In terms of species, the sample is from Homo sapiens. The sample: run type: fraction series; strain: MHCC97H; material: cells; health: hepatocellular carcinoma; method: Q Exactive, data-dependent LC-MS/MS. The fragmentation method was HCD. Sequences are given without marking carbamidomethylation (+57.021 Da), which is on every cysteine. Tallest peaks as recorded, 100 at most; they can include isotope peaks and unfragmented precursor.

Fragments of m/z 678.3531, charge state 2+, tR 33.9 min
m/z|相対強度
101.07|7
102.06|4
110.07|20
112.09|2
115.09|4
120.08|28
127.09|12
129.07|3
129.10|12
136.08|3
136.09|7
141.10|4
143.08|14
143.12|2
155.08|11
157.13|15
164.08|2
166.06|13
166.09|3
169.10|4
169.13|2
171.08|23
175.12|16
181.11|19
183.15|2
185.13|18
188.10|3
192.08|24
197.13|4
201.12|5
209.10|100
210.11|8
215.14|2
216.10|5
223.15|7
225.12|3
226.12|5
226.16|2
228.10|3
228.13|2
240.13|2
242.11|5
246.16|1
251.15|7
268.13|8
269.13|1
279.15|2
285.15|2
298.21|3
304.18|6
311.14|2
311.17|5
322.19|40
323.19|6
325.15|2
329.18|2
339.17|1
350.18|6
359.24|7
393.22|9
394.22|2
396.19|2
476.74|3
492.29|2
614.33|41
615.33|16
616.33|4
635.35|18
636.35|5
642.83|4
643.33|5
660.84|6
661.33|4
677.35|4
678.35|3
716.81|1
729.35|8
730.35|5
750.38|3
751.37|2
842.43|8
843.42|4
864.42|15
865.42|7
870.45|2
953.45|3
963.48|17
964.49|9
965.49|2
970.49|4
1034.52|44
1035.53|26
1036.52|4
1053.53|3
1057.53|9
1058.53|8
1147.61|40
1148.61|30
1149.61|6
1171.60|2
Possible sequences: {"AHLAVNDFELAR": "99%"}
Theoretical neutral mass: 1354.6993 Da | Intensity explained: 57% | Bonds covered: 10 of 11 | Protein match: Peptidyl-prolyl cis-trans isomerase FKBP4 (FKBP4, Q02790) | Protein positions: 362-373
Assigned peaks: 175.12 is y1; 246.16 is y2; 359.24 is y3; 635.35 is y5; 750.38 is y6; 864.42 is y7; 963.48 is y8; 1034.52 is y9; 1147.61 is y10; 642.83 is y11++; 209.10 is b2; 322.19 is b3; 393.22 is b4; 492.29 is b5; 304.18 is b3-H2O; 181.11 is a2; 678.35 is precursor++; 223.15 is internal HL-CO; 251.15 is internal HL; 285.15 is internal AVN; 102.06 is Imm-E; 110.07 is Imm-H; 112.09 is Imm-R-NH3; 120.08 is Imm-F; 210.11 is b2 iso1; 323.19 is b3 iso1; 394.22 is b4 iso1; 636.35 is y5 iso1; 643.33 is y11++ iso1; 751.37 is y6 iso1; 865.42 is y7 iso1; 964.49 is y8 iso1; 965.49 is y8 iso2; 1035.53 is y9 iso1; 1148.61 is y10 iso1; 1149.61 is y10 iso2
Likely co-fragmented peptide: AIISQLDPVNER/2 at m/z 677.87, with 185.13 is b2; 298.21 is b3; 614.33 is y5; 729.35 is y6; 842.43 is y7; 1057.53 is y9